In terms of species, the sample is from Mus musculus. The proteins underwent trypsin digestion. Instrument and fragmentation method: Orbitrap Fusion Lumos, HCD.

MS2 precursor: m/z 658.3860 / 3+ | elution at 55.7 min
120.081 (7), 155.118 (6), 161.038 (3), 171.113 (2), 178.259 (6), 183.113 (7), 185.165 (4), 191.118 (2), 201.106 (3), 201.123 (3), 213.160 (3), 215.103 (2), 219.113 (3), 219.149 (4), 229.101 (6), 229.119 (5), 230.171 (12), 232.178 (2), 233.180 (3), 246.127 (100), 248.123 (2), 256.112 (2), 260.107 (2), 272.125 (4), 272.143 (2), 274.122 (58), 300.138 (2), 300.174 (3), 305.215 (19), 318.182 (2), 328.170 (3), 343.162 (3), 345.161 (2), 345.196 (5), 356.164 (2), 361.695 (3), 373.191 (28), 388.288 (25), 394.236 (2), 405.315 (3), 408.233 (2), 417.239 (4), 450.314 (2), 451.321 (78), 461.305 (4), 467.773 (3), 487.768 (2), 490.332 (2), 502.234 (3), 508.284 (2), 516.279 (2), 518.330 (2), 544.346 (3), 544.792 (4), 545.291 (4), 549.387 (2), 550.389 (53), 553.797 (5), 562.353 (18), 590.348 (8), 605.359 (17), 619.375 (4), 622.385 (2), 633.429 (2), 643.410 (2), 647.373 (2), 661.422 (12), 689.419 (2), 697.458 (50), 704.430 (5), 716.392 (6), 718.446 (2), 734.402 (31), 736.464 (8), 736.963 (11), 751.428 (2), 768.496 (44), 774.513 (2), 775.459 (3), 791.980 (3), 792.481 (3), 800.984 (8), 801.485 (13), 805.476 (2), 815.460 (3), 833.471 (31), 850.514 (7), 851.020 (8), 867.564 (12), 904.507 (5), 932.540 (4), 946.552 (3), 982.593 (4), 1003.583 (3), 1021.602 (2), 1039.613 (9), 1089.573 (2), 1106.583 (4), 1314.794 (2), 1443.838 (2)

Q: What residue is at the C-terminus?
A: K, lysine.

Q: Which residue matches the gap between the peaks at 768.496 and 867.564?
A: The two peaks differ by 99.068; this matches valine (V), residue mass 99.068.

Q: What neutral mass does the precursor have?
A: 1972.136 Da; that is (m/z − 1.00728) times 3.

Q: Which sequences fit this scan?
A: C[Carbamidomethyl]LVEK[TMTpro]GDVAFVK[TMTpro]
Match confidence: 0.99

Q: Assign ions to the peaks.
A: imm. F 120.081, internal VA 171.113, internal LV-CO 185.165, internal AF-CO 191.118, internal VE-CO 201.123, internal LV 213.160, internal DV 215.103, internal AF 219.113, internal VE 229.119, a2 246.127, b2-H2O 256.112, internal GDV 272.125, b2 274.122, tag ion 305.215, internal VAF 318.182, internal GDVA 343.162, a3 345.196, b3 373.191, y1 451.321, b5++ 467.773, b6-NH3++ 487.768, internal K[TMTpro]G 490.332, b4 502.234, internal EK[TMTpro]-H2O 544.346, b7-H2O++ 544.792, b7-H2O++ isotope 545.291, y2 550.389, b7++ 553.797, internal EK[TMTpro] 562.353, internal K[TMTpro]GD 605.359, internal EK[TMTpro]G 619.375, internal VEK[TMTpro]-H2O 643.410, internal VEK[TMTpro] 661.422, y3 697.458, internal K[TMTpro]GDV 704.430, internal VEK[TMTpro]G 718.446, internal EK[TMTpro]GD 734.402, y8++ 736.464, y8++ isotope 736.963, y4 768.496, y9-H2O++ 791.980, y9-H2O++ isotope 792.481, y9++ 800.984, y9++ isotope 801.485, y10++ 850.514, y10++ isotope 851.020, y5 867.564, y6 982.593, y7-H2O 1021.602, y7 1039.613, b7 1106.583